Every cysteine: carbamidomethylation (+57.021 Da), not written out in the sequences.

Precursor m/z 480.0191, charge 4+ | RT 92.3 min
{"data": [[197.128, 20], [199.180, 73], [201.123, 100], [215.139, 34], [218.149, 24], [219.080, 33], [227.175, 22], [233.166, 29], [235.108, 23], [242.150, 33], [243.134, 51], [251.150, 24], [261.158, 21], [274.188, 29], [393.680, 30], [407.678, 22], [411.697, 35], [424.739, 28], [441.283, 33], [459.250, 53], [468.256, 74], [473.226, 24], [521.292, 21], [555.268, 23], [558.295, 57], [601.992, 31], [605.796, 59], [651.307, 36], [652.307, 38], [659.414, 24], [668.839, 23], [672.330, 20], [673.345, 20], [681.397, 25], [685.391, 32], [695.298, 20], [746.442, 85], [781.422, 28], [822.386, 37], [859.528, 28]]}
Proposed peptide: LLQ(+0.98)EAHDLHLSSLQLAK
Match probability: 85%
Lower-ranked matches: LLQEAHDLHLSSLQLAK isolated at M+1 (15%)
Deamidation and a 13C precursor both add about 1 Da.
Modifications: deamidation on Q3 | Molecular formula: C85H141N23O27 | Source protein: Amyloid protein-binding protein 2 (APPBP2, Q92624) | Residues: 402-418 | Taxon: Homo sapiens | Observed mass: 1916.047 Da
Labelled peaks, taking the likeliest candidate: 201.123 is y2-NH3; 746.442 is y7; 199.180 is a2; 441.283 is y4-H2O; 601.992 is y16^3; 859.528 is y8; 781.422 is y14^2; 659.414 is y6; 218.149 is y2; 227.175 is b2; 521.292 is y14^3; 673.345 is b12^2

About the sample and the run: Sample species: Homo sapiens. Experimental condition: run type: fraction series; material: cell lysate tryptic digest; method: 2D SCX-RP UHPLC-MS/MS, long gradients; fraction: SCX 100 mM salt step. Digestion: trypsin. The technique used to fragment the peptides was HCD.